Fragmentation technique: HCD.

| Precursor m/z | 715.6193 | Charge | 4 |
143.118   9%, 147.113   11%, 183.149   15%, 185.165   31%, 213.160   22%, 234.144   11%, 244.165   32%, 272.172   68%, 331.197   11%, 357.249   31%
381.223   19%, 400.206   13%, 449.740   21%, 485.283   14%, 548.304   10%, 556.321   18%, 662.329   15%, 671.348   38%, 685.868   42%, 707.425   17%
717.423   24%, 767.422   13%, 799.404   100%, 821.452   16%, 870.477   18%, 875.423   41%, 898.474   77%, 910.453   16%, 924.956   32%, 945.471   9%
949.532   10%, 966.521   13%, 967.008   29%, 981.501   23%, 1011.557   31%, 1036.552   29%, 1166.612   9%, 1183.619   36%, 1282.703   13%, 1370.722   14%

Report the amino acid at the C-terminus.
K = lysine.

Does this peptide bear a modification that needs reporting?
Yes. What should be reported: carbamidomethylation on C14.

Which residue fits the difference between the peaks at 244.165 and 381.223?
Here the gap is 137.058, a match for histidine (H) with its residue mass of 137.059.

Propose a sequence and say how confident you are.
- RQTVADQVLVGSYC(cam)VFSNQGGLVHPK (confidence 99%)

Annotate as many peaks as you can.
y1+ +K 147.113
y2+ +P 244.165
y3+ +H 381.223
y7+ 707.425
y10+ +SNQ 1036.552
y11+ +F 1183.619
y16++ 875.423
y17++ +V 924.956
y18++ +L 981.501
b4+ 485.283
b5+ +A 556.321
b6+ +D 671.348
b7+ +Q 799.404
b7++ 400.206
b8+ +V 898.474
b8++ 449.740
b9+ +L 1011.557
a8+ 870.477
int(VL-CO) 185.165
int(VL) 213.160

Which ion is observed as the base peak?
m/z 799.404 is identified as b7+, representing the first 7 residues (RQTVADQ), charge 1+.